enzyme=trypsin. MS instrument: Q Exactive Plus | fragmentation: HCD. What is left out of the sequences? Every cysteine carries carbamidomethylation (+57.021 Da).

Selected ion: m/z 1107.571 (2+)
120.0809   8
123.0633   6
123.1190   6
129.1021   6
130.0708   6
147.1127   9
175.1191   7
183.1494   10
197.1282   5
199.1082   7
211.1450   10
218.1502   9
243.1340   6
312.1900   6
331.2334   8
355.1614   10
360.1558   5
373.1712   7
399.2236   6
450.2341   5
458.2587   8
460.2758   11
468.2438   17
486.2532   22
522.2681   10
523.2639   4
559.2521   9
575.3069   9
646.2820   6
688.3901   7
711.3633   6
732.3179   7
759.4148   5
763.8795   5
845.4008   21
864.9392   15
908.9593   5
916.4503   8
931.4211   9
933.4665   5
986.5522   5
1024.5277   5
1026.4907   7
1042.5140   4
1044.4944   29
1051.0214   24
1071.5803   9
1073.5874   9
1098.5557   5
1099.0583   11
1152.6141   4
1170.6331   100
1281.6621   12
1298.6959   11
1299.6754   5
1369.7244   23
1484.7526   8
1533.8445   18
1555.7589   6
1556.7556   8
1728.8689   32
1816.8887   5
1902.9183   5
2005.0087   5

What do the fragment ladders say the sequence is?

The 2+ precursor at m/z 1107.571 corresponds to a neutral mass of 2213.127 Da.

y-ion series, C-terminus onward, starting at 19.018 (water plus a proton):
y1 147.1127: +128.0949 = K
y2 218.1502: +71.0375 = A
y3 331.2334: +113.0832 = L/I
y4 460.2758: +129.0424 = E
y5 575.3069: +115.0311 = D
y6 688.3901: +113.0832 = L/I
y7 759.4148: +71.0247 = A
y(n) 986.5522: +227.1374 = a gap (could be A + R, or L/I + N, or Q + V, in either order)
y(n) 1073.5874: +87.0352 = S
y(n) 1170.6331: +97.0457 = P
y(n) 1298.6959: +128.0628 = Q
y(n) 1369.7244: +71.0285 = A
y(n) 1484.7526: +115.0282 = D
y(n) 1728.8689: +244.1163 = a gap (could be F + P, or L/I + M, in either order)
y(n) 1902.9183: +174.0494 = perhaps S + S
From the final y ion to the full peptide (MH+): 311.22 = a gap, left open

b series | from N-terminus | start H+ (1.007):
b2 211.1450: +210.1377 = a gap (could be L/I + P, in either order)
b3 312.1900: +101.0450 = T
b4 399.2236: +87.0336 = S
b5 486.2532: +87.0296 = S
b(n) 845.4008: +359.1476 = a gap, left open
b(n) 916.4503: +71.0495 = A
b(n) 1044.4944: +128.0441 = Q

Sequence with mass gaps: [gap 210.1377]TSS[gap 244.1163]DAQPS[gap 227.1374]ALDELAK. Mass does not tell L from I, so L stands for either.

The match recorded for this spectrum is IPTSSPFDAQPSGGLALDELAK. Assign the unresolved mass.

210.1377 = IP (calculated 210.137)
244.1163 = PF (calculated 244.121)
227.1374 = GGL (calculated 227.127)
The whole peptide comes to 2213.122 Da, against 2213.127 measured.

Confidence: high
Fragment annotation: 147.1127 = y1, 218.1502 = y2, 331.2334 = y3, 460.2758 = y4, 575.3069 = y5, 688.3901 = y6, 759.4148 = y7, 986.5522 = y10, 1073.5874 = y11, 1170.6331 = y12, 1298.6959 = y13, 1369.7244 = y14, 1484.7526 = y15, 1728.8689 = y17, 864.9392 = y17++, 1902.9183 = y19, 1051.0214 = y21++, 211.1450 = b2, 312.1900 = b3, 399.2236 = b4, 486.2532 = b5, 845.4008 = b8, 916.4503 = b9, 1044.4944 = b10, 129.1021 = y1-H2O, 1152.6141 = y12-H2O, 1281.6621 = y13-NH3, 1042.5140 = y21-NH3++, 468.2438 = b5-H2O, 1026.4907 = b10-H2O, 183.1494 = a2, 458.2587 = a5, 1098.5557 = parent-H2O++, 1099.0583 = parent-NH3++, 199.1082 = int. PT, 243.1340 = int. EL, 360.1558 = int. PFD, 373.1712 = int. PTSS, 559.2521 = int. PFDAQ, 120.0809 = immonium F